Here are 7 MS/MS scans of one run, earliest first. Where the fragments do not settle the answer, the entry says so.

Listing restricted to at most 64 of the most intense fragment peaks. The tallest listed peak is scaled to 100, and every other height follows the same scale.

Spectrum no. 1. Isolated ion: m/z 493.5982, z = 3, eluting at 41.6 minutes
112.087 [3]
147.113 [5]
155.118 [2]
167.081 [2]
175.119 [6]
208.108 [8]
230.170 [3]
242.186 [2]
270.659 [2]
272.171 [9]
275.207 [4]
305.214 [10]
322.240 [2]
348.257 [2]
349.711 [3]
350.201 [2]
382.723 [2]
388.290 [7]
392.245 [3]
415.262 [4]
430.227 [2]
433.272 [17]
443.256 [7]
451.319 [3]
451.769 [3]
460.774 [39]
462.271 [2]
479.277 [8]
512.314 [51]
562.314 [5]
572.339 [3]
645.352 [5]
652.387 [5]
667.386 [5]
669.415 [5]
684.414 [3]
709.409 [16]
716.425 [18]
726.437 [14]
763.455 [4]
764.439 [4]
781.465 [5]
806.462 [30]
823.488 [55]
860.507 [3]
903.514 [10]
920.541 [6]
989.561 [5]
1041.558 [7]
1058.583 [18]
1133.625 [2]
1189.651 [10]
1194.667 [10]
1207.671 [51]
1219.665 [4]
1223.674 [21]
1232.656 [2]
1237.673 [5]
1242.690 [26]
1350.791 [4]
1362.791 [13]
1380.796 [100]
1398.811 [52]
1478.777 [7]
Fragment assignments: [(175.119, "y1 +R"), (272.171, "y2 +P"), (669.415, "y6"), (726.437, "y7 +G"), (823.488, "y8 +P"), (920.541, "y9 +P"), (460.774, "y9 2+"), (392.245, "b1 +(+304.21)-S"), (652.387, "y6-NH3"), (709.409, "y7-NH3"), (806.462, "y8-NH3"), (903.514, "y9-NH3"), (989.561, "y10-H3PO4"), (1478.777, "parent"), (112.087, "immonium R-NH3"), (305.214, "intact tag")]
Top candidate: (+304.21)-SS(+79.97)PPGGALRPR - firm

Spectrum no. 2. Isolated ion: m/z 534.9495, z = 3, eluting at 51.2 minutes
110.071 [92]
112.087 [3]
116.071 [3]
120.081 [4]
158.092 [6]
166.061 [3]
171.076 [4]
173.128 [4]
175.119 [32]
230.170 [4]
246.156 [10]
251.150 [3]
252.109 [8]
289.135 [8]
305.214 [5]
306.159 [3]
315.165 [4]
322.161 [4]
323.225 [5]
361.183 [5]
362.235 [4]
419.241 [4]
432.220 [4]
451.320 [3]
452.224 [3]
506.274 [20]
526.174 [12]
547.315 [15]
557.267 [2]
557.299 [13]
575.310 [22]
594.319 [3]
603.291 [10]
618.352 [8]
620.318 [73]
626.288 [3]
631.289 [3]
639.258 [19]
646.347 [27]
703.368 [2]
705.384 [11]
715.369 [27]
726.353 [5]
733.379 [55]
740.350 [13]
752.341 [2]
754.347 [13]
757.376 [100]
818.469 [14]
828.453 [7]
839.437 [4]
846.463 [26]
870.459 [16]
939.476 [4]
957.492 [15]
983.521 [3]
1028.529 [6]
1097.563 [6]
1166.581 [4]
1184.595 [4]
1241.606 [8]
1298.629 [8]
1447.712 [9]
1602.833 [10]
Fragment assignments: [(175.119, "y1 +R"), (306.159, "y2 +M"), (419.241, "y3 +L"), (506.274, "y4 +S"), (620.318, "y5 +N"), (757.376, "y6 +H"), (870.459, "y7 +L"), (957.492, "y8 +S"), (1028.529, "y9 +A"), (1241.606, "y12 +GS(-18.01)S"), (362.235, "b1 +(+304.21)-G"), (575.310, "b4 +GS(-18.01)S"), (646.347, "b5 +A"), (733.379, "b6 +S"), (846.463, "b7 +L"), (983.521, "b8 +H"), (1097.563, "b9 +N"), (1184.595, "b10 +S"), (158.092, "y1-NH3"), (289.135, "y2-NH3"), (603.291, "y5-NH3"), (740.350, "y6-NH3"), (939.476, "y8-H2O"), (557.299, "b4-H2O"), (715.369, "b6-H2O"), (828.453, "b7-H2O"), (1166.581, "b10-H2O"), (547.315, "a4"), (618.352, "a5"), (705.384, "a6"), (818.469, "a7"), (1602.833, "parent"), (251.150, "internal LH"), (252.109, "internal HN"), (315.165, "internal NSL"), (452.224, "internal SLHN"), (110.071, "immonium H"), (112.087, "immonium R-NH3"), (305.214, "intact tag")]
Top candidate: (+304.21)-GGS(-18.01)SASLHNSLMR - tentative; (+304.21)-GGSS(-18.01)ASLHNSLMR - speculative
Too few site-determining ions to place the modification firmly.

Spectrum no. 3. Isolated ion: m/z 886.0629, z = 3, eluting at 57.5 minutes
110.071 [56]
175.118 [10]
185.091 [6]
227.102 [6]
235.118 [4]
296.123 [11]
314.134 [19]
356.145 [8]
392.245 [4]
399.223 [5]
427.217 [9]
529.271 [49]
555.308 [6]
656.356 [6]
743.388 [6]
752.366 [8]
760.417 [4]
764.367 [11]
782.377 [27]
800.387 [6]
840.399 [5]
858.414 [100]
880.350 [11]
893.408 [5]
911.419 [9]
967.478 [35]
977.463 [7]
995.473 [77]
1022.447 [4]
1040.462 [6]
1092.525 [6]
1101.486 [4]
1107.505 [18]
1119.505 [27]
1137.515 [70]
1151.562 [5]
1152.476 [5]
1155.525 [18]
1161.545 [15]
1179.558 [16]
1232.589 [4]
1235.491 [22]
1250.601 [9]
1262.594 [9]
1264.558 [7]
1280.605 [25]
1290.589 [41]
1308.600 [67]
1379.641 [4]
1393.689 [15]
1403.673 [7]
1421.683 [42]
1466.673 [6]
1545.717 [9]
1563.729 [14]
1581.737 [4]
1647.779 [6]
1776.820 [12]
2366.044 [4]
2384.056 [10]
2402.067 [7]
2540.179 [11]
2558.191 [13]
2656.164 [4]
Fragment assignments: [(175.118, "y1 +R"), (529.271, "y4 +PQE"), (880.350, "y7 +PSS(+79.97)"), (1235.491, "y10 +PEE"), (392.245, "b1 +(+304.21)-S"), (555.308, "b2 +Y"), (656.356, "b3 +T"), (743.388, "b4 +S"), (858.414, "b5 +D"), (995.473, "b6 +H"), (1092.525, "b7 +P"), (1179.558, "b8 +S"), (1308.600, "b9 +E"), (1421.683, "b10 +L"), (1647.779, "b12 +PE"), (1776.820, "b13 +E"), (782.377, "y7-H3PO4"), (911.419, "y8-H3PO4"), (1040.462, "y9-H3PO4"), (1137.515, "y10-H3PO4"), (1250.601, "y11-H3PO4"), (1379.641, "y12-H3PO4"), (1466.673, "y13-H3PO4"), (1563.729, "y14-H3PO4"), (840.399, "b5-H2O"), (977.463, "b6-H2O"), (1161.545, "b8-H2O"), (1290.589, "b9-H2O"), (1403.673, "b10-H2O"), (967.478, "a6"), (1151.562, "a8"), (1280.605, "a9"), (1393.689, "a10"), (2656.164, "parent"), (185.091, "internal PS"), (227.102, "internal PE"), (235.118, "internal HP"), (296.123, "internal PSE-H2O"), (314.134, "internal PSE"), (356.145, "internal PEE"), (427.217, "internal PSEL"), (110.071, "immonium H")]
Top candidate: (+304.21)-SYTSDHPSELPEEPSS(+79.97)PQER - good; (+304.21)-SYTSDHPSELPEEPS(+79.97)SPQER - speculative
Too few site-determining ions to place the modification firmly.

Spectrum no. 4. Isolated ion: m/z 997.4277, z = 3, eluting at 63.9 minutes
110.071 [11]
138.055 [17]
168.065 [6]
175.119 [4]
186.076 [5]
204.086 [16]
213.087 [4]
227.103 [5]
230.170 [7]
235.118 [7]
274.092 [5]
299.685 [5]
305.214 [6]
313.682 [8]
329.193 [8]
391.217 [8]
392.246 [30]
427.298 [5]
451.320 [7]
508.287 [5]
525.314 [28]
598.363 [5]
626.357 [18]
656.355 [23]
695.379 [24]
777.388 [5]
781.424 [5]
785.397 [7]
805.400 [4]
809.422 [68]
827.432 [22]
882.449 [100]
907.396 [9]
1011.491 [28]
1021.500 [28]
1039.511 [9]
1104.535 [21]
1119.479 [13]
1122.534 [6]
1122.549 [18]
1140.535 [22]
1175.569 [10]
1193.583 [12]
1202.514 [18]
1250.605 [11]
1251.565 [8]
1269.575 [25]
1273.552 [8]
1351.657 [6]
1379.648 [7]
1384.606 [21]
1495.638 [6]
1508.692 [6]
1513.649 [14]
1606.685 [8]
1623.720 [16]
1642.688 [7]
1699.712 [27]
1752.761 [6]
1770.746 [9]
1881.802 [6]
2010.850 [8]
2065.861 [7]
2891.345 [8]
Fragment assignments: [(175.119, "y1 +R"), (329.193, "y3 +GP"), (525.314, "y5 +PV"), (656.355, "y6 +M"), (785.397, "y7 +E"), (882.449, "y8 +P"), (1011.491, "y9 +E"), (1140.535, "y10 +E"), (1269.575, "y11 +E"), (1384.606, "y12 +D"), (1513.649, "y13 +E"), (1642.688, "y14 +E"), (1699.712, "y15 +G"), (1770.746, "y16 +A"), (392.246, "b1 +(+304.21)-S"), (626.357, "b3 +PH"), (313.682, "b3 2+"), (907.396, "b5 +S(+79.97)N"), (1119.479, "b7 +PD"), (508.287, "y5-NH3"), (1122.534, "y10-H2O"), (1251.565, "y11-H2O"), (1495.638, "y13-H2O"), (2065.861, "y19-H2O"), (695.379, "b4-H3PO4"), (809.422, "b5-H3PO4"), (1021.500, "b7-H3PO4"), (1122.549, "b8-H3PO4"), (1202.514, "b8-H2O"), (1193.583, "b9-H3PO4"), (1273.552, "b9-H2O"), (1250.605, "b10-H3PO4"), (1379.648, "b11-H3PO4"), (1508.692, "b12-H3PO4"), (1623.720, "b13-H3PO4"), (1752.761, "b14-H3PO4"), (1881.802, "b15-H3PO4"), (2010.850, "b16-H3PO4"), (598.363, "a3"), (213.087, "internal PD"), (227.103, "internal EP"), (235.118, "internal PH"), (110.071, "immonium H"), (305.214, "intact tag")]
Top candidate: (+304.21)-SPHS(+79.97)NPDTAGEEDEEEPEMPVGPR - tentative; (+304.21)-SPHSNPDT(+79.97)AGEEDEEEPEMPVGPR - tentative
Too few site-determining ions to place the modification firmly.

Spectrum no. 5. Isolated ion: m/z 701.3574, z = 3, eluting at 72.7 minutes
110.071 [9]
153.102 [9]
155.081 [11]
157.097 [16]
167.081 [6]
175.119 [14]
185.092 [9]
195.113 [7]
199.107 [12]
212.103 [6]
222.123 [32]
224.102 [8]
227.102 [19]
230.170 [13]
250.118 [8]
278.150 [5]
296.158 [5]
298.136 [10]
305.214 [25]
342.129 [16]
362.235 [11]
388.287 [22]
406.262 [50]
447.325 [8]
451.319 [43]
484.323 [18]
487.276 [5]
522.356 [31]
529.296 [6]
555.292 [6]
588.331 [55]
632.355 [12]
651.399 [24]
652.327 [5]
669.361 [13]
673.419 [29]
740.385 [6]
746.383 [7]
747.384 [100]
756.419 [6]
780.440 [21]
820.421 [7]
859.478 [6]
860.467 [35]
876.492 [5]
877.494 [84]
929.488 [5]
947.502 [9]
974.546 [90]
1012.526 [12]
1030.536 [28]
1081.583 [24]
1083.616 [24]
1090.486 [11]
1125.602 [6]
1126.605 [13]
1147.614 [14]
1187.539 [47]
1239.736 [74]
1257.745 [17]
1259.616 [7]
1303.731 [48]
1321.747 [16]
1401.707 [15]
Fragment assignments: [(451.319, "y1 +K(+304.21)"), (522.356, "y2 +A"), (651.399, "y3 +E"), (780.440, "y4 +E"), (877.494, "y5 +P"), (974.546, "y6 +P"), (406.262, "b1 +(+304.21)-T"), (632.355, "b3 +PE"), (747.384, "b4 +D"), (860.467, "b5 +I"), (947.502, "b6 +S"), (859.478, "y5-H2O"), (529.296, "y7-H3PO4 2+"), (929.488, "b6-H2O"), (1030.536, "b7-H3PO4"), (195.113, "internal PP"), (199.107, "internal PE-CO"), (227.102, "internal PE"), (342.129, "internal PED"), (305.214, "intact tag")]
Top candidate: (+304.21)-TPEDIST(+79.97)PPEEAK(+304.21) - firm

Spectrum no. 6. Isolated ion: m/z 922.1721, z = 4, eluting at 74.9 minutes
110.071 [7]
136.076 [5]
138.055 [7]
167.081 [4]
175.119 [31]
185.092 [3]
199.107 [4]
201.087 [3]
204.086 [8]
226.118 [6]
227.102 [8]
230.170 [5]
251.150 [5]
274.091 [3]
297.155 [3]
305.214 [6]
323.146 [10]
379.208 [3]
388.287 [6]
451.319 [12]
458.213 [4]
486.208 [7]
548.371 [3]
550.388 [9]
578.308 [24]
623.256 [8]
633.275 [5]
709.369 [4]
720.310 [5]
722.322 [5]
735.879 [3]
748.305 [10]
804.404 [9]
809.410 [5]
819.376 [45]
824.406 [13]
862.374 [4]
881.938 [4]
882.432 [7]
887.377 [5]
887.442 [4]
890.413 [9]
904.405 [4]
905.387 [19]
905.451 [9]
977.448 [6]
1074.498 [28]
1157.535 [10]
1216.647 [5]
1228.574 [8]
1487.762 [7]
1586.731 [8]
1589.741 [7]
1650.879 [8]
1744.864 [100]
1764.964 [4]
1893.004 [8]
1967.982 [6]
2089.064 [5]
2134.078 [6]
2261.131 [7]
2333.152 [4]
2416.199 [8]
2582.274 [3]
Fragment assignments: [(175.119, "y1 +R"), (623.256, "y6"), (722.322, "y7 +V"), (819.376, "y8 +P"), (890.413, "y9 +A"), (977.448, "y10 +S"), (1074.498, "y11 +P"), (578.308, "b3 +(+304.21)-GSE"), (804.404, "b5 +PE"), (905.451, "b6 +T"), (1650.879, "b10"), (1893.004, "b12 +IE"), (1157.535, "y12-H3PO4"), (1228.574, "y13-H3PO4"), (887.442, "b6-H2O"), (2134.078, "b15-H3PO4"), (2333.152, "b18-H3PO4"), (305.214, "intact tag")]
Top candidate: (+304.21)-GSEPETPSEK(+304.21)IEGS(+79.97)N(+0.98)GAAT(+79.97)PSAPVC(+57.02)GSGSR - fair; (+304.21)-GSEPETPSEK(+304.21)IEGS(+79.97)NGAAT(+79.97)PSAPVC(+57.02)GSGSR as its M+1 isotope - speculative
Deamidation and a 13C precursor both add about 1 Da.

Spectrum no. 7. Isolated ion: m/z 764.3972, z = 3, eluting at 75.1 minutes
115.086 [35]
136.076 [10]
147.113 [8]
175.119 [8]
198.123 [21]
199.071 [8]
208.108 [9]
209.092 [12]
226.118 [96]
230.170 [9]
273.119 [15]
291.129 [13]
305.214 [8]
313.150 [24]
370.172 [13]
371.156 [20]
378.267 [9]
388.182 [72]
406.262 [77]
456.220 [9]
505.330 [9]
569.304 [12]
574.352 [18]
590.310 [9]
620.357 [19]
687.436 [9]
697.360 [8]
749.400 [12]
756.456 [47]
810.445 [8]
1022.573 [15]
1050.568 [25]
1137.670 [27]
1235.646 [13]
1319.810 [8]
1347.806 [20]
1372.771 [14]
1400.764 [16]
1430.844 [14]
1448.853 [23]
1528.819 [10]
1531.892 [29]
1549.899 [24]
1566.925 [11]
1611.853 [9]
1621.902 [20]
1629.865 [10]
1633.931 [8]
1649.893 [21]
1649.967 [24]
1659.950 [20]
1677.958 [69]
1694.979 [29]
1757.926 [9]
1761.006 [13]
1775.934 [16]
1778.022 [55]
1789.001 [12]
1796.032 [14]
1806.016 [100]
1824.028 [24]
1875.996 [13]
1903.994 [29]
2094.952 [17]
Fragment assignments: [(291.129, "y3 +QSG"), (388.182, "y4 +P"), (406.262, "b1 +(+304.21)-T"), (574.352, "b3 +PA"), (687.436, "b4 +L"), (1235.646, "b8"), (1775.934, "b13"), (1903.994, "b14 +Q"), (273.119, "y3-H2O"), (370.172, "y4-H2O"), (371.156, "y4-NH3"), (756.456, "b5-H3PO4"), (1137.670, "b8-H3PO4"), (1347.806, "b10-H3PO4"), (1448.853, "b11-H3PO4"), (1528.819, "b11-H2O"), (1549.899, "b12-H3PO4"), (1629.865, "b12-H2O"), (1677.958, "b13-H3PO4"), (1757.926, "b13-H2O"), (1806.016, "b14-H3PO4"), (378.267, "a1"), (1875.996, "a14"), (198.123, "internal PQ-CO"), (226.118, "internal PQ"), (313.150, "internal PQS"), (305.214, "intact tag")]
Top candidate: (+304.21)-TPALS(+79.97)PQRPLTTQQPQSG - firm

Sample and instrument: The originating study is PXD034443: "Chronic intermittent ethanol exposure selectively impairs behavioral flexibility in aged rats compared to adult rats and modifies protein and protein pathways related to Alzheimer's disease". The sample derives from Rattus norvegicus. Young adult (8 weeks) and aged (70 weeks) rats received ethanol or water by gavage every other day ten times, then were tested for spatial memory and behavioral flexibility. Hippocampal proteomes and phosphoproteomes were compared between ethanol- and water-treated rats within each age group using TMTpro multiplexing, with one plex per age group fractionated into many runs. Hippocampus homogenized in 8 M urea/HEPES by sonication, reduced with TCEP, alkylated with iodoacetamide, trypsin digested; TMTpro labelled, fractionated, phosphopeptides enriched for phospho runs; analysed on Q Exactive HF. Experimental condition: material: hippocampus; time: young adult (8 weeks old at start); extract: phosphopeptide enrichment; tmt mix: ethanol gavage and water gavage rats; fraction: 3. Digestion: trypsin. Analysis was carried out on Q Exactive HF.